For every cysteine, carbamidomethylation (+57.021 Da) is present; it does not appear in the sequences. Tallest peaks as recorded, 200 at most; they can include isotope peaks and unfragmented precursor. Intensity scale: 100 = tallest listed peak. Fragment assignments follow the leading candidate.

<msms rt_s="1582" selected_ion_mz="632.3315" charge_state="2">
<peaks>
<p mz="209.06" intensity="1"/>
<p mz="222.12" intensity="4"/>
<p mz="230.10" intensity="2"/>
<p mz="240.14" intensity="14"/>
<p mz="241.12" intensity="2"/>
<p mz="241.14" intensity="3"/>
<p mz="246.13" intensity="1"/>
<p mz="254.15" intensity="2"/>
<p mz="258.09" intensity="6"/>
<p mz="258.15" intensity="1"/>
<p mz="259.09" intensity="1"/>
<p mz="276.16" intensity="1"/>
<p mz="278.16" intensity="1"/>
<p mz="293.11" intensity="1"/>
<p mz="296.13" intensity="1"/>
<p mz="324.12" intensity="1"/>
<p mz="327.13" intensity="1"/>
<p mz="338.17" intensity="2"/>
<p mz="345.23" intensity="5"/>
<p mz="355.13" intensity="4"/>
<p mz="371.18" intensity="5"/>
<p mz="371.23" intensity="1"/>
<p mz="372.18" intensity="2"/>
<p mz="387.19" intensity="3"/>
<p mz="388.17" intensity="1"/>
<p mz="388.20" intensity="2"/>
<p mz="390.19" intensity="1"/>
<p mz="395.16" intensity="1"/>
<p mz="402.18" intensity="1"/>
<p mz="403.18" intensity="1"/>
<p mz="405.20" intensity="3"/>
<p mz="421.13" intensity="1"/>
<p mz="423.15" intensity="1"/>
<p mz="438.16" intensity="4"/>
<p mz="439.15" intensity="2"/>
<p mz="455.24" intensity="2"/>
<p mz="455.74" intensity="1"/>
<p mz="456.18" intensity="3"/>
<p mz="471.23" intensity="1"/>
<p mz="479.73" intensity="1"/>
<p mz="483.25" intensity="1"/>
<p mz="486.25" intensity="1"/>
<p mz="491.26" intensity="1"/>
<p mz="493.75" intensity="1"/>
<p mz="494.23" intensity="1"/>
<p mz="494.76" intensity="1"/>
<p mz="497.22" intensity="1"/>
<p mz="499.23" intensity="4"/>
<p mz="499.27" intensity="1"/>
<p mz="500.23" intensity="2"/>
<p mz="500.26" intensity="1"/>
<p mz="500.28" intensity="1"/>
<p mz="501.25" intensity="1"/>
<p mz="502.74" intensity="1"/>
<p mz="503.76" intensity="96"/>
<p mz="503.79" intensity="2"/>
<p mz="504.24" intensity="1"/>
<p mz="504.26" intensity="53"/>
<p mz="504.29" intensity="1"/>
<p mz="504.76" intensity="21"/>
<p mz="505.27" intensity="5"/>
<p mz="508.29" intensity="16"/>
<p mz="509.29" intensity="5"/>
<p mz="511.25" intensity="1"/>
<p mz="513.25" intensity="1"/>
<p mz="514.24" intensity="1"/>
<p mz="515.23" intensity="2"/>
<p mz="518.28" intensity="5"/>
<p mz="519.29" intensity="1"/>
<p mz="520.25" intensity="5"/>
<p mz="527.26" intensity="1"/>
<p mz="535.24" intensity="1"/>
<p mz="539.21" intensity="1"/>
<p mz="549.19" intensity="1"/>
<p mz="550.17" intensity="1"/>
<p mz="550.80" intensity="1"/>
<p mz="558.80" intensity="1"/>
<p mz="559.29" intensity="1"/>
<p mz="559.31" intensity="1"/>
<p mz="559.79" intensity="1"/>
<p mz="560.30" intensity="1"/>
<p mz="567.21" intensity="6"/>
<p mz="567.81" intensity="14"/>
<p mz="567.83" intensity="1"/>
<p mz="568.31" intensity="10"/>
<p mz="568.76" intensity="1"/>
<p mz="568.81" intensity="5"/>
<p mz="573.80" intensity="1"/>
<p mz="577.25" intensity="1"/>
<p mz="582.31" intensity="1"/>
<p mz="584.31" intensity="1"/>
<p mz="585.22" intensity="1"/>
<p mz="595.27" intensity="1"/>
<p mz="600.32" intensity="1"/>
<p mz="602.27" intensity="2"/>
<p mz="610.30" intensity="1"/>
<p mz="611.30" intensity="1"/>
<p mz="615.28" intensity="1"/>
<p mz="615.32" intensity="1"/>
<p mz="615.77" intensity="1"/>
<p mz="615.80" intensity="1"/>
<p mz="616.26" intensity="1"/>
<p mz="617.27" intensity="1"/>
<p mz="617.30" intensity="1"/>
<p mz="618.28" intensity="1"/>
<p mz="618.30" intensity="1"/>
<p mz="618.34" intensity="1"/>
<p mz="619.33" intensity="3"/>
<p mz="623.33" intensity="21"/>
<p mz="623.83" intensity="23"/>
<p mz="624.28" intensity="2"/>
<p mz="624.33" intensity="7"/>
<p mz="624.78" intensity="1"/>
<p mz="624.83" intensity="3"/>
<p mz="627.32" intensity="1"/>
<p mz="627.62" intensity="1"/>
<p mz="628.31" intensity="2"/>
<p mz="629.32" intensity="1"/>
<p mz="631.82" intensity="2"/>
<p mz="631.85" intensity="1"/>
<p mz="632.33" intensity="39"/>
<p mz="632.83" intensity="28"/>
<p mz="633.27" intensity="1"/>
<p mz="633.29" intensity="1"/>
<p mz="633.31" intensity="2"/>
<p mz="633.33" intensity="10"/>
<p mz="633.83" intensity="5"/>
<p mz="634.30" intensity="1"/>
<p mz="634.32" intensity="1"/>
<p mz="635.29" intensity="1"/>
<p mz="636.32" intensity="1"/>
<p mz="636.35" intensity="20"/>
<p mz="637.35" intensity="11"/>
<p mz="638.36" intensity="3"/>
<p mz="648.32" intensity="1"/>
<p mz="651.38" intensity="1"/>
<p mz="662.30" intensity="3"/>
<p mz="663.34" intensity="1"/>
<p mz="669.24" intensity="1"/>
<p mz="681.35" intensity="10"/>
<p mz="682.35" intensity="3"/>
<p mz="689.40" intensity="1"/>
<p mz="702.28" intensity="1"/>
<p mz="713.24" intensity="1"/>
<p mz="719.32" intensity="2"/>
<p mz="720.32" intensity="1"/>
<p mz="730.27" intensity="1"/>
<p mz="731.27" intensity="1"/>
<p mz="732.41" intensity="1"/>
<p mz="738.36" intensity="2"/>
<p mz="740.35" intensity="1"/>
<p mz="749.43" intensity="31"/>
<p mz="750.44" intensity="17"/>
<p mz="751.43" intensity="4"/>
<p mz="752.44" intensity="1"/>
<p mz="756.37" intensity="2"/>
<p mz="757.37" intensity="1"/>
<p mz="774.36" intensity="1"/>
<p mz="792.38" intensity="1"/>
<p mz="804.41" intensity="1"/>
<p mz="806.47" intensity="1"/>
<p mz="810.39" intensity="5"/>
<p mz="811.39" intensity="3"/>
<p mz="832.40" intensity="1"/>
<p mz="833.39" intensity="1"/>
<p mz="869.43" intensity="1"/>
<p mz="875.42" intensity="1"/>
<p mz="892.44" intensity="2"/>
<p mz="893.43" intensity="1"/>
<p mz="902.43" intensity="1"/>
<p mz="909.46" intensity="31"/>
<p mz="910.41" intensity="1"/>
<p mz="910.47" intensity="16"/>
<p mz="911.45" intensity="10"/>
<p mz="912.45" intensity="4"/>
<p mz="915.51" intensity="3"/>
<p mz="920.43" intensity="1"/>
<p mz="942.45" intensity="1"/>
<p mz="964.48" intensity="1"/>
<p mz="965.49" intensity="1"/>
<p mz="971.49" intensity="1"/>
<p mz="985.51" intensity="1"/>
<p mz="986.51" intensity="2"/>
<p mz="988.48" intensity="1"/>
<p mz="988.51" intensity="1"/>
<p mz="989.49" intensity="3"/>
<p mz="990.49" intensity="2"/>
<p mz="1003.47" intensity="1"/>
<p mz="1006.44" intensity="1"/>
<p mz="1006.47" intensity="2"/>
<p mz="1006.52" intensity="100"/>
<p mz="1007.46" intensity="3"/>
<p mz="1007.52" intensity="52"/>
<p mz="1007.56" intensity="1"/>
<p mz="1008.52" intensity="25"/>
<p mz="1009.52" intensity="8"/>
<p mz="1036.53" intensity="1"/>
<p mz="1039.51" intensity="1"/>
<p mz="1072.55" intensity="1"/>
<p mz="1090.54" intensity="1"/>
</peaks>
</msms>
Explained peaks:
- 345.23: y3
- 508.29: y4
- 636.35: y5
- 749.43: y6
- 909.46: y7
- 455.24: y7²⁺
- 1006.52: y8
- 503.76: y8²⁺
- 567.81: y9²⁺
- 258.15: b2
- 515.23: b4
- 628.31: b5
- 756.37: b6
- 491.26: y4-NH3
- 619.33: y5-NH3
- 732.41: y6-NH3
- 892.44: y7-NH3
- 989.49: y8-NH3
- 559.29: y9-NH3²⁺
- 240.14: b2-H2O
- 241.12: b2-NH3
- 338.17: b3-NH3
- 497.22: b4-H2O
- 610.30: b5-H2O
- 738.36: b6-H2O
- 600.32: a5
- 623.33: precursor-H2O²⁺
- 632.33: precursor²⁺
- 230.10: internal PC-CO
- 258.09: internal PC
- 371.18: internal PCL
- 402.18: internal CLQ
- 499.23: internal PCLQ
- 499.27: internal KPCL
- 662.30: internal PCLQY
- 719.32: internal PCLQYG
- 241.14: b2-H2O 13C
- 259.09: internal PC 13C
- 455.74: y7²⁺ 13C
- 500.23: internal PCLQ 13C
- 504.26: y8²⁺ 13C
- 504.76: y8²⁺ 13C2
- 505.27: y8²⁺ 13C3
- 509.29: y4 13C
- 559.79: y9-NH3²⁺ 13C
- 560.30: y9-NH3²⁺ 13C2
- 568.31: y9²⁺ 13C
- 568.81: y9²⁺ 13C2
- 611.30: b5-H2O 13C
- 623.83: precursor-H2O²⁺ 13C
- 624.33: precursor-H2O²⁺ 13C2
- 624.83: precursor-H2O²⁺ 13C3
- 629.32: b5 13C
- 632.83: precursor²⁺ 13C
- 637.35: y5 13C
- 638.36: y5 13C2
- 720.32: internal PCLQYG 13C
- 750.44: y6 13C
- 751.43: y6 13C2
- 752.44: y6 13C3
- 757.37: b6 13C
- 893.43: y7-NH3 13C
- 910.47: y7 13C
- 990.49: y8-NH3 13C
- 1007.52: y8 13C
- 1008.52: y8 13C2
- 1009.52: y8 13C3
Proposed sequence: EKPCLQYGLR, confident
PTMs: only the fixed ones; Molecular formula: C55H90N16O16S; Order taken from the database: G8-R10

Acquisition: The biological source of the sample is Adineta vaga. Sample details: material: whole animal soluble protein extract. Peptides were produced with trypsin as the protease. Measurements were performed with timsTOF Pro as the instrument.